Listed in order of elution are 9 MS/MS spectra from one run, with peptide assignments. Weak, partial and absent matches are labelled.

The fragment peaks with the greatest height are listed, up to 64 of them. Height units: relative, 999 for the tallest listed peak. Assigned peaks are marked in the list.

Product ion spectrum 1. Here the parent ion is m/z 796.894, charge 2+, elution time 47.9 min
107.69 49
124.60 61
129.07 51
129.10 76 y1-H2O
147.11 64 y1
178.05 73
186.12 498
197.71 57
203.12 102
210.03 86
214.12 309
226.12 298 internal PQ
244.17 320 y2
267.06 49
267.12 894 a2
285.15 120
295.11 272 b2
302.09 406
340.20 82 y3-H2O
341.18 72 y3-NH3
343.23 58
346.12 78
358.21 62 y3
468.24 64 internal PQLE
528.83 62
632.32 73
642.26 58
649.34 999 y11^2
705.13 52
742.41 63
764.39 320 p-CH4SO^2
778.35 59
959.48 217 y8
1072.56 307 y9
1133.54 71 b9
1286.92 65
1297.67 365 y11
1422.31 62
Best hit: M[Oxidation]FPQLEENKTNPK via the M+1 peak - near certain, 99%
Modifications: oxidation on M1 | Matched intensity: 64% | Taxon: Liquorilactobacillus hordei | Neutral mass: 1591.773 Da (M+1 peak) | Order not shown by the fragments: M1-F2, P3-Q4, E6-K9

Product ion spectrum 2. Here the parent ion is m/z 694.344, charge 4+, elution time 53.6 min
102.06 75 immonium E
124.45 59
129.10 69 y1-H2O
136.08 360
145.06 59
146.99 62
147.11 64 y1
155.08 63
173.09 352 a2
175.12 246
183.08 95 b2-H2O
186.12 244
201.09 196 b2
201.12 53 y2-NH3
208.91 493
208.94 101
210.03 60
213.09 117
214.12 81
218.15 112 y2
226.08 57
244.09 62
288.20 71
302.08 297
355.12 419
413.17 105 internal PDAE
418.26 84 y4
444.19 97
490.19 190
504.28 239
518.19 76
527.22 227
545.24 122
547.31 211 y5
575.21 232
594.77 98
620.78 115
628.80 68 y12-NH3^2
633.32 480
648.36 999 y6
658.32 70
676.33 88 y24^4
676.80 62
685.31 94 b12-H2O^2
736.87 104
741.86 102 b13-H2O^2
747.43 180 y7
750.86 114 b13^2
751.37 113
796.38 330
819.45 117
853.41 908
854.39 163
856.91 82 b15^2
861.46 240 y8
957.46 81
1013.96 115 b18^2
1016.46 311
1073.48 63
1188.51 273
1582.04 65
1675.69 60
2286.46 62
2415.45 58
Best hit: AENNKETENKQTIPDAENVTETVAK via the M+1 peak - very likely, 90%
Modifications: none | Matched intensity: 32% | Taxon: Liquorilactobacillus hordei | Neutral mass: 2773.347 Da (M+1 peak) | Order not shown by the fragments: N3-I13, P14-D15, A16-E17, T22-V23

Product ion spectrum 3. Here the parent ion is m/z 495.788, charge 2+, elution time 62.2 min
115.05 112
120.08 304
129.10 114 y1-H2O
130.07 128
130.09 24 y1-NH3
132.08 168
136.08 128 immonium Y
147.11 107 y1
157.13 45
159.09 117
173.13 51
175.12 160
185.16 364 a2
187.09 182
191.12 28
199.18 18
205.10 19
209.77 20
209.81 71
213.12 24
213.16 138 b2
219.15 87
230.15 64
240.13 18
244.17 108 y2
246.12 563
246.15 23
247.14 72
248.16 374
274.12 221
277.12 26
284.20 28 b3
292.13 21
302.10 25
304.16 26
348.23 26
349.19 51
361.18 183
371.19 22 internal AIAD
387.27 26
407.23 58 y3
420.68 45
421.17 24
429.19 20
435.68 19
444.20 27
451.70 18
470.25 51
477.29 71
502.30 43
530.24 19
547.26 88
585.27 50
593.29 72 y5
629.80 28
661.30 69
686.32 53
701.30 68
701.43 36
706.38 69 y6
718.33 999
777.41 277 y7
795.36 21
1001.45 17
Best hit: VIAIADYPK via the M+1 peak - toss-up, 60%; else VLAIADYPK via the M+1 peak - long shot, 35%
Neutral mass: 989.561 Da (M+1 peak)

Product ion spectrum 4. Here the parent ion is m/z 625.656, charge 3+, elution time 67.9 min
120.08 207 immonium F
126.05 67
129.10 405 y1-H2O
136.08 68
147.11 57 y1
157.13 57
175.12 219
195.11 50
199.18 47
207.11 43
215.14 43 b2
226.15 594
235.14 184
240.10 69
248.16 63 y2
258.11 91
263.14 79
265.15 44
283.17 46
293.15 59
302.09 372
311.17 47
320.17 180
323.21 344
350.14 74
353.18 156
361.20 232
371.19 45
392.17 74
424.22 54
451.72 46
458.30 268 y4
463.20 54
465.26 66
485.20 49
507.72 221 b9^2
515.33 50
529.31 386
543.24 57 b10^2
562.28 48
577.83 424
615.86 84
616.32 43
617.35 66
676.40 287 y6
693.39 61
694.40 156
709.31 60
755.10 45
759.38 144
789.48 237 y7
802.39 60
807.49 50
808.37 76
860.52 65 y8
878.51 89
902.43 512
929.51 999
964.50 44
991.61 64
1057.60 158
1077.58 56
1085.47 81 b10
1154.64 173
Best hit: LTHQSM[Oxidation]DNAALFAPITK via the M+1 peak - very likely, 90%
Modifications: oxidation on M6 | Matched intensity: 21% | Taxon: Liquorilactobacillus hordei | Neutral mass: 1873.946 Da (M+1 peak) | Order not shown by the fragments: L1-T2, H3-A9, F12-A13, P14-I15

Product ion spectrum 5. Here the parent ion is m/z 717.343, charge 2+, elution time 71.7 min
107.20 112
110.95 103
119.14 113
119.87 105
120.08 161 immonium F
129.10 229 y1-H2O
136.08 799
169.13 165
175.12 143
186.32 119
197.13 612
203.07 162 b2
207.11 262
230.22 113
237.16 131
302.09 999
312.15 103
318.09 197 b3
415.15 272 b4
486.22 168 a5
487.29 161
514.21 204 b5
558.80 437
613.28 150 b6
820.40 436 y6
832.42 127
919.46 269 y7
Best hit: SDDPVVFLEHM[Oxidation]K via the M+1 peak - likely, 80%
Neutral mass: 1432.671 Da (M+1 peak)

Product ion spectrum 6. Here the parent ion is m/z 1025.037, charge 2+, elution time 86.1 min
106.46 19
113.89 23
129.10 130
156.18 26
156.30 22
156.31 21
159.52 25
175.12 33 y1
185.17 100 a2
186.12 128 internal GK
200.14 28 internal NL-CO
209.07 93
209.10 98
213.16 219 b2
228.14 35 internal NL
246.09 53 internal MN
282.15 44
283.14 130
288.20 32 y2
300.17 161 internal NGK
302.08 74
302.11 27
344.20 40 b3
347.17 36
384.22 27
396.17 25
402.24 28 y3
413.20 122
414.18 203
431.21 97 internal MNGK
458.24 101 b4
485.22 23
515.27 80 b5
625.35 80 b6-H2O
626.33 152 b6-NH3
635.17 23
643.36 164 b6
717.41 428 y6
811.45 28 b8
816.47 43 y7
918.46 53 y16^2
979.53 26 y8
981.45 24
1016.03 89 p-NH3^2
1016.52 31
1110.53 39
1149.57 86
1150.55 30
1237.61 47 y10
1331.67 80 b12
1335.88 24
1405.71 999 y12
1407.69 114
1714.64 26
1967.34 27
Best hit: IVMNGKPAEEYVPFANLR via the M+1 peak - near certain, 99%
Modifications: none | Matched intensity: 68% | Taxon: Liquorilactobacillus hordei | Neutral mass: 2048.059 Da (M+1 peak) | Order not shown by the fragments: I1-V2, P7-A8, P13-A15

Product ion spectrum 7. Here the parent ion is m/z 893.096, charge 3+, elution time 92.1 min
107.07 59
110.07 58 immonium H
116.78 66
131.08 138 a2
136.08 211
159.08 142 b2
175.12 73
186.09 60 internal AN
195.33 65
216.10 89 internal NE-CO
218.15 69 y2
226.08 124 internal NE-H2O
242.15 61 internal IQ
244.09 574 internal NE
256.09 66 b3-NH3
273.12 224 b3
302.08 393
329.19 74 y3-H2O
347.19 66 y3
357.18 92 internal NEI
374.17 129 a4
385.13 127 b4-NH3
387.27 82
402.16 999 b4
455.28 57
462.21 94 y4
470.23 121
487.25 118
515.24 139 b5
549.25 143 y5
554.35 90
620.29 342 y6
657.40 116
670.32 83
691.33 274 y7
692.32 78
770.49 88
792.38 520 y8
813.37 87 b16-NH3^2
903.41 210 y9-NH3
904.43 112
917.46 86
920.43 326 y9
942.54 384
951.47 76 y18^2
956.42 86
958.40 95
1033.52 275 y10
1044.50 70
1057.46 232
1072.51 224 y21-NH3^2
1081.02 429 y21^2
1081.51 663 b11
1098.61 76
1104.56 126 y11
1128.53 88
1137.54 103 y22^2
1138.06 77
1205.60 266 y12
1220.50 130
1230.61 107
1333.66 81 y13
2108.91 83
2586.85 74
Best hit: SANEIGSDGLHNFQTAIQTAASDEAK via the M+2 peak - near certain, 99%
Modifications: none | Matched intensity: 69% | Taxon: Liquorilactobacillus hordei | Neutral mass: 2676.266 Da (M+2 peak) | Order not shown by the fragments: S1-A2, G6-D8, G9-H11, N12-F13, A25-K26

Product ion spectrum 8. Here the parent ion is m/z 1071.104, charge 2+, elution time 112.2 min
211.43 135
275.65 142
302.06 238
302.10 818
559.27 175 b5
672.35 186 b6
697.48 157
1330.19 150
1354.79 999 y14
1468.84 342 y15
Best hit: TQTEVLNPGLLTTATALAVAR via the M+1 peak - toss-up, 60%
Neutral mass: 2140.193 Da (M+1 peak)

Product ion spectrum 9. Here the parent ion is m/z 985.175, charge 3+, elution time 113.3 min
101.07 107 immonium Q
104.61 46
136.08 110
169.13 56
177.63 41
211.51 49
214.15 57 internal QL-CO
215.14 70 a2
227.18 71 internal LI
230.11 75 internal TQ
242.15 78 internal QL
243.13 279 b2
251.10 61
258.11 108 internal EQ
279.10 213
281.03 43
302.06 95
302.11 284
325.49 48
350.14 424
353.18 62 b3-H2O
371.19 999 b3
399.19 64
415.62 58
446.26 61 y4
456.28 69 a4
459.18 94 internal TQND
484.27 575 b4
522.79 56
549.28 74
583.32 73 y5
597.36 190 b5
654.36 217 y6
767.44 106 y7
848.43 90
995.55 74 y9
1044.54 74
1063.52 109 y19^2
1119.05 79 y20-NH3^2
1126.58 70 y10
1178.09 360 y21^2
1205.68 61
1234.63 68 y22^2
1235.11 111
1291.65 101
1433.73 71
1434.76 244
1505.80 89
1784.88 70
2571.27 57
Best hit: IEQLITQNDIGTQEELMEVLAHEGIK via the M+2 peak - very likely, 90%
Modifications: none | Matched intensity: 60% | Taxon: Liquorilactobacillus hordei | Neutral mass: 2952.503 Da (M+2 peak) | Order not shown by the fragments: I1-E2, T6-Q7, N8-L16, E18-V19, E23-K26

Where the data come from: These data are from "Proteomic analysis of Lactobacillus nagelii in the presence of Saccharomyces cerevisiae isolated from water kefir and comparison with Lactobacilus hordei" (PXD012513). Sample details: organism: Liquorilactobacillus hordei; strain: TMW 1.1822; material: whole culture cells; treatment: none (single culture); time: 10 hour; medium: water kefir medium. The proteins underwent trypsin digestion. Fragmentation: HCD; instrument: Q Exactive HF.